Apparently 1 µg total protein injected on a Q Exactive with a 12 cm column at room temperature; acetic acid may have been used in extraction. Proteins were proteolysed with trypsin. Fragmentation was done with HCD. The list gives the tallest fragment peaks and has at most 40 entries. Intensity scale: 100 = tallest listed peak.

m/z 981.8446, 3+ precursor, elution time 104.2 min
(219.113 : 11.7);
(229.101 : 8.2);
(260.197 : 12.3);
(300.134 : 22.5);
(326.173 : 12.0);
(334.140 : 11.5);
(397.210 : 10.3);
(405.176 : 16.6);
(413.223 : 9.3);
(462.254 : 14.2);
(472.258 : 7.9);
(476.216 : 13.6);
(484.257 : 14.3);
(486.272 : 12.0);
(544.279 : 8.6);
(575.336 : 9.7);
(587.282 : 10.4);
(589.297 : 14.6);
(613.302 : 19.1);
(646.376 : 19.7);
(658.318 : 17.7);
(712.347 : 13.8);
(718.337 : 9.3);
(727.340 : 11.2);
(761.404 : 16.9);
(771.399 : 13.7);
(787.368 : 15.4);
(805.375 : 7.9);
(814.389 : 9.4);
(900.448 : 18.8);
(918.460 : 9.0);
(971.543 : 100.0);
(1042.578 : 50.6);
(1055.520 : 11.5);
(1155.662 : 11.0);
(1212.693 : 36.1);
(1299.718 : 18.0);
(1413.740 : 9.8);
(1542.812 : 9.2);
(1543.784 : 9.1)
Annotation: {"b2": 219.113, "int PM": 229.101, "y2": 260.197, "int PID": 326.173, "int FAD": 334.140, "int APID": 397.210, "b4": 405.176, "int IPMA": 413.223, "y4": 462.254, "b5": 476.216, "int PMALA": 484.257, "y9^2": 486.272, "y5": 575.336, "b6": 589.297, "int PMALAE": 613.302, "y6": 646.376, "b7": 718.337, "y7": 761.404, "b8-18": 787.368, "b8": 805.375, "b9-18": 900.448, "b9": 918.460, "y9": 971.543, "y10": 1042.578, "y11": 1155.662, "y12": 1212.693, "y13": 1299.718, "y14": 1413.740, "y15": 1542.812}
Top candidate: AFADALESIPMALAENSGLAPIDALSDLK - 0.99
Modified residues: none
Monoisotopic mass: 2942.4947 Da
Mass error: +5.9 ppm
Share of listed intensity explained: 79%
Backbone bonds with an ion: 19 of 28
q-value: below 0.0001
Precursor neutral mass: 2942.512 Da